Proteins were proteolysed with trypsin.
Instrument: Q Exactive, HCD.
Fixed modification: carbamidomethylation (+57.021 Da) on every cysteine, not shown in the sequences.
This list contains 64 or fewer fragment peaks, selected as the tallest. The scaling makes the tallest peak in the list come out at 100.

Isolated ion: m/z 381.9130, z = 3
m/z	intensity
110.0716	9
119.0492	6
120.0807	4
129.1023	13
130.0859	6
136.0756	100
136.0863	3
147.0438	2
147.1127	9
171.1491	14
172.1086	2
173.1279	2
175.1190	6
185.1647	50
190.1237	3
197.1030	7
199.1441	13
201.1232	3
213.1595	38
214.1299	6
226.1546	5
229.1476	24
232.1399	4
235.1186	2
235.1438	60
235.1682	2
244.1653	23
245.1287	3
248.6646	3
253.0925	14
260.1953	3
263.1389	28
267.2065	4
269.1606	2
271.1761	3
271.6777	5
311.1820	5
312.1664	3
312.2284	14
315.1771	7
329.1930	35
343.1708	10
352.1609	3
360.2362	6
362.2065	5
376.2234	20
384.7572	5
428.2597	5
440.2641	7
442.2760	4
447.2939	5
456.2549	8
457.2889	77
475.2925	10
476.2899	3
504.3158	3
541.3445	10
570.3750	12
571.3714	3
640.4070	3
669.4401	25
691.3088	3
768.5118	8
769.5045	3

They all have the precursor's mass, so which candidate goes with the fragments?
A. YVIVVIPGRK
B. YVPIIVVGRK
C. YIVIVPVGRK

Candidate A: YVIVVIPGRK.

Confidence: confident
Identified fragments:
| m/z | ion |
|---|---|
| 147.1127 | y(1) +K |
| 360.2362 | y(3) +GR |
| 457.2889 | y(4) +P |
| 229.1476 | y(4)++ |
| 570.3750 | y(5) +I |
| 669.4401 | y(6) +V |
| 768.5118 | y(7) +V |
| 384.7572 | y(7)++ |
| 263.1389 | b(2) +YV |
| 376.2234 | b(3) +I |
| 475.2925 | b(4) +V |
| 129.1023 | y(1)-H2O |
| 130.0859 | y(1)-NH3 |
| 172.1086 | y(3)-NH3++ |
| 440.2641 | y(4)-NH3 |
| 245.1287 | b(2)-H2O |
| 235.1438 | a(2) |
| 447.2939 | a(4) |
| 171.1491 | internal VV-CO |
| 185.1647 | internal VI-CO |
| 199.1441 | internal VV |
| 213.1595 | internal VI |
| 214.1299 | internal GR |
| 311.1820 | internal PGR |
| 312.2284 | internal VIV |
| 136.0756 | Imm-Y |